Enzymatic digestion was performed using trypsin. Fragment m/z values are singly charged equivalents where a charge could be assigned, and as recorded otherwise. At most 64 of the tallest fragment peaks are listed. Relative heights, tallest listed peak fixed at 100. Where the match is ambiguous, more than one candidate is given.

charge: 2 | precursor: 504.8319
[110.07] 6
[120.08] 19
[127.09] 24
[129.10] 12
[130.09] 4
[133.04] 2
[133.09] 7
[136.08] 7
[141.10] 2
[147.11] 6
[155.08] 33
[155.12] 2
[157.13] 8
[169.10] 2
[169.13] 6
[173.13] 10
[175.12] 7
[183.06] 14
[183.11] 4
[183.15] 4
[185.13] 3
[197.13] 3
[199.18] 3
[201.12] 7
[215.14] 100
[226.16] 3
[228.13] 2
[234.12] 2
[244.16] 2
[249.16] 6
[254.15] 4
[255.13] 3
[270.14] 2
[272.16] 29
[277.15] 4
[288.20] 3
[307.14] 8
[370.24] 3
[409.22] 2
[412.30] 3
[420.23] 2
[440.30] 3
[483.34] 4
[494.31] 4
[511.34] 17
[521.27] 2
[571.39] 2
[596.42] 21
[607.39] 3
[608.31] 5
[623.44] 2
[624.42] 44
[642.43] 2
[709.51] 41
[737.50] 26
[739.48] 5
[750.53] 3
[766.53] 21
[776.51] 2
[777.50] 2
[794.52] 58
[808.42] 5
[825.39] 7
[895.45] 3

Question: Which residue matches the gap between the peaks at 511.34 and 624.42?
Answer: They sit 113.08 apart, and that matches leucine or isoleucine (L/I) (residue mass 113.08).

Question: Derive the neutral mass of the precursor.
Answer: The neutral mass is 1007.649 Da, from (m/z − 1.00728) × 2.

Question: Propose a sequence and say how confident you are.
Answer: RALVALLGPV
Confidence: 99%

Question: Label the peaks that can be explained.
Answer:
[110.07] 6 unknown
[120.08] 19 unknown
[127.09] 24 internal GP-CO
[129.10] 12 unknown
[130.09] 4 unknown
[133.04] 2 unknown
[133.09] 7 unknown
[136.08] 7 unknown
[141.10] 2 unknown
[147.11] 6 unknown
[155.08] 33 internal GP
[155.12] 2 unknown
[157.13] 8 internal AL-CO
[169.10] 2 unknown
[169.13] 6 unknown
[173.13] 10 unknown
[175.12] 7 unknown
[183.06] 14 unknown
[183.11] 4 unknown
[183.15] 4 unknown
[185.13] 3 internal AL
[197.13] 3 y2-H2O
[199.18] 3 unknown
[201.12] 7 unknown
[215.14] 100 y2
[226.16] 3 unknown
[228.13] 2 unknown
[234.12] 2 unknown
[244.16] 2 unknown
[249.16] 6 unknown
[254.15] 4 y3-H2O
[255.13] 3 unknown
[270.14] 2 unknown
[272.16] 29 y3
[277.15] 4 unknown
[288.20] 3 unknown
[307.14] 8 unknown
[370.24] 3 unknown
[409.22] 2 unknown
[412.30] 3 a4
[420.23] 2 unknown
[440.30] 3 b4
[483.34] 4 a5
[494.31] 4 b5-NH3
[511.34] 17 b5
[521.27] 2 unknown
[571.39] 2 unknown
[596.42] 21 a6
[607.39] 3 b6-NH3
[608.31] 5 unknown
[623.44] 2 unknown
[624.42] 44 b6
[642.43] 2 unknown
[709.51] 41 a7
[737.50] 26 b7
[739.48] 5 unknown
[750.53] 3 unknown
[766.53] 21 a8
[776.51] 2 b8-H2O
[777.50] 2 b8-NH3
[794.52] 58 b8
[808.42] 5 unknown
[825.39] 7 unknown
[895.45] 3 unknown

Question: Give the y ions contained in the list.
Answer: y2 and y3.

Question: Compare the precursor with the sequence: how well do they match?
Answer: Calculated m/z: 504.8319; error: +0.1 ppm.

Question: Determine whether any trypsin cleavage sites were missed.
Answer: 1: after R1.